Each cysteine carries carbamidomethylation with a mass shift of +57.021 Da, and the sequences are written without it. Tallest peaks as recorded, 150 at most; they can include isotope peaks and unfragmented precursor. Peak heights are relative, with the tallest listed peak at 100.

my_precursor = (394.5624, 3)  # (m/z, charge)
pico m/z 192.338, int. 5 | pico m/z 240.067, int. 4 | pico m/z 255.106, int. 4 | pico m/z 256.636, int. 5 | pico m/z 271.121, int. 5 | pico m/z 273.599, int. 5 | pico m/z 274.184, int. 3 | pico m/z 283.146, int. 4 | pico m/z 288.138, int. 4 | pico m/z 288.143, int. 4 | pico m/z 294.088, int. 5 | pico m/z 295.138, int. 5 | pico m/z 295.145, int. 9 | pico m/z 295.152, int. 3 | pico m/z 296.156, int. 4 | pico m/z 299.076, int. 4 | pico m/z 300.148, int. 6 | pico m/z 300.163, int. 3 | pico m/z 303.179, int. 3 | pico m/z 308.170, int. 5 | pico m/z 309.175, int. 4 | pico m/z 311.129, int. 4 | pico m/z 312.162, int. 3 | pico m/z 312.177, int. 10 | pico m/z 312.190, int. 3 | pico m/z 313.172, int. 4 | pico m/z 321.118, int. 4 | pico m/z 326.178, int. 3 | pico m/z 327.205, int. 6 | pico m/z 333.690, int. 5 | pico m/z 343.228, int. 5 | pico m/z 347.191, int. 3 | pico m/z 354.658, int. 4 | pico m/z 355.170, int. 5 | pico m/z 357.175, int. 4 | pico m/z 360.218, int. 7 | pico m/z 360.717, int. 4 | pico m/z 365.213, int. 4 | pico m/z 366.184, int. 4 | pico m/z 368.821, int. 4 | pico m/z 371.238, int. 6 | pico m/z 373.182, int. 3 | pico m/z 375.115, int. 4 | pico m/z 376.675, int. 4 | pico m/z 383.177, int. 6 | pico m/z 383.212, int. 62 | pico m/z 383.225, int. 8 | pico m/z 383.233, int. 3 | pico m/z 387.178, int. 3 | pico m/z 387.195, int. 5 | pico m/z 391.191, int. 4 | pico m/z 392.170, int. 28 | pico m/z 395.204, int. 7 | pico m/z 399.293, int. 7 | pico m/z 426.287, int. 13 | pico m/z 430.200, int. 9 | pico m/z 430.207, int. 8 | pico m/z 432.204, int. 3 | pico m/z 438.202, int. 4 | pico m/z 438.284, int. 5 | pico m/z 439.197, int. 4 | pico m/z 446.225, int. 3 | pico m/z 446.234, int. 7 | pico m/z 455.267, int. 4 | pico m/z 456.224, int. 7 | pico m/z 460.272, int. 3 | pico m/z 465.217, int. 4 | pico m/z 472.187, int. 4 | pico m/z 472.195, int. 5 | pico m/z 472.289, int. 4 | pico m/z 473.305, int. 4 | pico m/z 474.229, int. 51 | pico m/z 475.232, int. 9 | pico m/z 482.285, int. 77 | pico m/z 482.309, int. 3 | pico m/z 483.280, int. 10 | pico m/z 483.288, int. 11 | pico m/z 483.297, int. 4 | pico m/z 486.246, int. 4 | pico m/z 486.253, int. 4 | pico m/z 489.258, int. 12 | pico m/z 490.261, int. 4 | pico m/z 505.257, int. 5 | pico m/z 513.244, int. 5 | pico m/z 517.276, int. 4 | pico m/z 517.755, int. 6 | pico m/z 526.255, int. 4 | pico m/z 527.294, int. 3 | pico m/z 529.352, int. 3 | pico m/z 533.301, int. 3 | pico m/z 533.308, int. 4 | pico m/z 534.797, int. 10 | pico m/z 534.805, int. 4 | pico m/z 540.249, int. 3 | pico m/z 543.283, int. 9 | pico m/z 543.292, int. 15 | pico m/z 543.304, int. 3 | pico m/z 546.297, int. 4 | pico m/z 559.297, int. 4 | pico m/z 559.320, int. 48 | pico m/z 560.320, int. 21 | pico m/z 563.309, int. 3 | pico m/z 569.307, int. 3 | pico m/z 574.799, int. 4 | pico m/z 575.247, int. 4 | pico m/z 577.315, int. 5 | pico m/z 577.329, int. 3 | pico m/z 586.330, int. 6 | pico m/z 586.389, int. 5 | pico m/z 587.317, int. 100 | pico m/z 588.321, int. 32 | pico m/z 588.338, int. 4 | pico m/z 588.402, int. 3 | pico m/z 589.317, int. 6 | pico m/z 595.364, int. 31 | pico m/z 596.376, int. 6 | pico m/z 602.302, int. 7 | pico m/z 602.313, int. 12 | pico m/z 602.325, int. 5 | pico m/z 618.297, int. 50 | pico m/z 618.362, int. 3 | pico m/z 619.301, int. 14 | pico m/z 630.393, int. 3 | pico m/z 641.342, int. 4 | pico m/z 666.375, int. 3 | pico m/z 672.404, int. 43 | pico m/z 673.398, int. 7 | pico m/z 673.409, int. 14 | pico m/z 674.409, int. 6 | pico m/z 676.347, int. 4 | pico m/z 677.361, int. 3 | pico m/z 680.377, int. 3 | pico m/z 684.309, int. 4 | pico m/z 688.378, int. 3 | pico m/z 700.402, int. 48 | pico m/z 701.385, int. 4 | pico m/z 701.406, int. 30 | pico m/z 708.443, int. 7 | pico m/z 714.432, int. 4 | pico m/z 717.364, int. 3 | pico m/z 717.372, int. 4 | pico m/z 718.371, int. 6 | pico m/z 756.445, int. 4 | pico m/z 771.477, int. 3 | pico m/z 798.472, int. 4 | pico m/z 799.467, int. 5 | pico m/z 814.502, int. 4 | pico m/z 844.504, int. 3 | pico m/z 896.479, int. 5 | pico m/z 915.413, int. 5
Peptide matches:
  DRTTLIVAHR (confidence 99%)
Modified residues: none
Precursor mass error: -1.9 ppm
Matched intensity: 49%
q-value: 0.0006
From protein: Vitamin B12 import ATP-binding protein BtuD (NEF87_003970, A0ABY6HW00)
Assigned peaks:
m/z 255.106: b2-NH3
m/z 295.152: y2-NH3
m/z 308.170: int VAH
m/z 312.177: y2
m/z 355.170: b3-H2O
m/z 366.184: y3-NH3
m/z 373.182: b3
m/z 383.212: y3
m/z 446.234: a4
m/z 456.224: b4-H2O
m/z 472.289: int RTTL
m/z 474.229: b4
m/z 475.232: b4 M+1
m/z 482.285: y4
m/z 483.288: y4 M+1
m/z 559.320: a5
m/z 560.320: a5 M+1
m/z 569.307: b5-H2O
m/z 587.317: b5
m/z 588.321: b5 M+1
m/z 595.364: y5
m/z 672.404: a6
m/z 673.409: a6 M+1
m/z 674.409: a6 M+2
m/z 700.402: b6
m/z 701.406: b6 M+1
m/z 708.443: y6
m/z 799.467: b7

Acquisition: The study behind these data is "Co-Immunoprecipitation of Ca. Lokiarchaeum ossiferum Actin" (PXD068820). The material is from Candidatus Lokiarchaeum ossiferum. Sample conditions: material: formaldehyde-crosslinked cell lysate; treatment: IgG beads (control); extract: immunoprecipitation, on-bead digest. Peptides were generated by digestion with trypsin. Instrument used: timsTOF HT.